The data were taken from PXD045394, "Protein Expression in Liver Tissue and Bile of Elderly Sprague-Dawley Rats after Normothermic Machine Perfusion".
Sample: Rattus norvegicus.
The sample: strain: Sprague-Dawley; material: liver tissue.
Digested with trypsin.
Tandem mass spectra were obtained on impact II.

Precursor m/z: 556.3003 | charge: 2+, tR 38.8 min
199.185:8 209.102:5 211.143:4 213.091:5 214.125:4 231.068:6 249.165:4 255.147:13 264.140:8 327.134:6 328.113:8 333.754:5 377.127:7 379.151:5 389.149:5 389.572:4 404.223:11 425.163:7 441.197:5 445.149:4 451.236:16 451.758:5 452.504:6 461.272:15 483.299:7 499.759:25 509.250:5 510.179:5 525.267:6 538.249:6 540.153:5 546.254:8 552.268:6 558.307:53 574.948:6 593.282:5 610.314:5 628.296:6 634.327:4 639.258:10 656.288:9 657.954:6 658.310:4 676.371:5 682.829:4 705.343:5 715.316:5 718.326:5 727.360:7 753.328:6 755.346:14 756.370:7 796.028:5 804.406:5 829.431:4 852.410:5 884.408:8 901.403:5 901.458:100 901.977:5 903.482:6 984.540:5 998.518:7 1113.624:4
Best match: LPPDDLSQVK
Posterior probability: 99%
Modifications: none
Precursor mass error: -5.4 ppm
Cleavages seen: 5 of 9
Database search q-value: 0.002
Source protein: Beta-ureidopropionase (Upb1, Q03248)
Position in protein: 17-26
Species: Rattus norvegicus
Measured neutral mass: 1110.586 Da
Annotated peaks:
199.185 8 n/a
209.102 5 n/a
211.143 4 b2
213.091 5 n/a
214.125 4 n/a
231.068 6 n/a
249.165 4 n/a
255.147 13 n/a
264.140 8 n/a
327.134 6 n/a
328.113 8 int PDD
333.754 5 n/a
377.127 7 n/a
379.151 5 n/a
389.149 5 n/a
389.572 4 n/a
404.223 11 n/a
425.163 7 int PPDD
441.197 5 int PDDL
445.149 4 n/a
451.236 16 y8^2
451.758 5 n/a
452.504 6 n/a
461.272 15 y4
483.299 7 n/a
499.759 25 y9^2
509.250 5 n/a
510.179 5 n/a
525.267 6 n/a
538.249 6 b5
540.153 5 n/a
546.254 8 n/a
552.268 6 n/a
558.307 53 n/a
574.948 6 n/a
593.282 5 n/a
610.314 5 n/a
628.296 6 n/a
634.327 4 n/a
639.258 10 n/a
656.288 9 int PDDLSQ
657.954 6 n/a
658.310 4 n/a
676.371 5 n/a
682.829 4 n/a
705.343 5 n/a
715.316 5 n/a
718.326 5 n/a
727.360 7 n/a
753.328 6 n/a
755.346 14 n/a
756.370 7 n/a
796.028 5 n/a
804.406 5 y7
829.431 4 n/a
852.410 5 n/a
884.408 8 n/a
901.403 5 n/a
901.458 100 y8
901.977 5 n/a
903.482 6 n/a
984.540 5 n/a
998.518 7 y9
1113.624 4 n/a